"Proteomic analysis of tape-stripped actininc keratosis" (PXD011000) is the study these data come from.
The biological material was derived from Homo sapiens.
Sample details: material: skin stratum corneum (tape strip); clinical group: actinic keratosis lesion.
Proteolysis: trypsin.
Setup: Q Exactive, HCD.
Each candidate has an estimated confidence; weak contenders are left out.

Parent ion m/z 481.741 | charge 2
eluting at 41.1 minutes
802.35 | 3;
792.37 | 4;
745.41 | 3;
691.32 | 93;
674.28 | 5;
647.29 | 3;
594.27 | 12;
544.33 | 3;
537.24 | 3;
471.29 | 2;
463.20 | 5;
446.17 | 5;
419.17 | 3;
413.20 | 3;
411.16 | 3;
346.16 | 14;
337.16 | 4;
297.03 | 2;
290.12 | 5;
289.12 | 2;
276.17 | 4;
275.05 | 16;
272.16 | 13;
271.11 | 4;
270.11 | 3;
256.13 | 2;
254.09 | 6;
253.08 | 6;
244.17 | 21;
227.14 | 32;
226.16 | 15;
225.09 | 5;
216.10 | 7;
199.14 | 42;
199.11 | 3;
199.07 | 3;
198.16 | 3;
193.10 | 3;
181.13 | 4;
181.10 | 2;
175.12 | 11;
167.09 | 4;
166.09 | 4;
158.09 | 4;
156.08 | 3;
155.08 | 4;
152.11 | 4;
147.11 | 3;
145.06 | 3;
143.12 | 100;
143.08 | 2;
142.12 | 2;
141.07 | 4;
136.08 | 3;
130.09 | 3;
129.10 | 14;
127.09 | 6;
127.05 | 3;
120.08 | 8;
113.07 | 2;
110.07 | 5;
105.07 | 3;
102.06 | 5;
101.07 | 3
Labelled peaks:
- 127.09: int PG-CO
- 143.12: a(1)
- 155.08: int PG
- 158.09: y(1)-NH3
- 175.12: y(1)
- 181.10: int TP-H2O
- 199.11: int TP
- 244.17: a(2)
- 256.13: int TPG
- 272.16: b(2)
- 337.16: y(6)-H2O^2
- 346.16: y(6)^2
- 419.17: y(3)-NH3
- 537.24: y(4)
- 594.27: y(5)
- 691.32: y(6)
- 792.37: y(7)
Leading candidate: (+57.02)-LTPGTTC(+57.02)R
Certainty: 85%
PTMs: carbamidomethylation on the N-terminus and carbamidomethylation on C7
Theoretical neutral mass: 961.4651 Da
Bond coverage: 5 of 7
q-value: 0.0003
Source protein: Kallikrein-13 (KLK13, Q9UKR3)
Residues: 151-158
Organism: Homo sapiens
Precursor neutral mass: 961.467 Da